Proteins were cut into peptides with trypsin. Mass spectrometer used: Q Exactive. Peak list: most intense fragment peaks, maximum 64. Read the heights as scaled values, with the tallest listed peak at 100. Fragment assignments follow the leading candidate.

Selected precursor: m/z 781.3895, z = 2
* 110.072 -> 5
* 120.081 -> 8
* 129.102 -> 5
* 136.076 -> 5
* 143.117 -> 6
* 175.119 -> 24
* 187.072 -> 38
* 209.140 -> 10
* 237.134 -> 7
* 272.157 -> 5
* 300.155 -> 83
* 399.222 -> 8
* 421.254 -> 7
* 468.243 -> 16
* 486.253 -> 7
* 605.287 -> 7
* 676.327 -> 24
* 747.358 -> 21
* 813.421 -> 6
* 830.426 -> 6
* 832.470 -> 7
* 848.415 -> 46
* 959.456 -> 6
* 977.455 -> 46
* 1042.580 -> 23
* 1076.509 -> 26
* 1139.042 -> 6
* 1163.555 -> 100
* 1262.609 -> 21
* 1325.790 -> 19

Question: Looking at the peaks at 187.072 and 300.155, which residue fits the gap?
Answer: Gap: 113.083 | Match: leucine or isoleucine (L/I) | Residue mass: 113.084

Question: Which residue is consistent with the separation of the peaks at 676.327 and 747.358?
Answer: Gap 71.031: alanine (A), residue mass 71.037.

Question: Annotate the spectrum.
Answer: 175.119 [y1+]; 605.287 [y5+]; 676.327 [y6+]; 747.358 [y7+]; 848.415 [y8+]; 977.455 [y9+]; 1076.509 [y10+]; 1163.555 [y11+]; 1262.609 [y12+]; 187.072 [b2+]; 300.155 [b3+]; 399.222 [b4+]; 486.253 [b5+]; 959.456 [y9-H2O+]; 468.243 [b5-H2O+]; 272.157 [a3+]

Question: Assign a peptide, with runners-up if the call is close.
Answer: DALVSVETAASDLDR
Reliability: confident

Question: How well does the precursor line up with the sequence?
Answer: The deviation from the calculated m/z of 781.3888 is +0.8 ppm.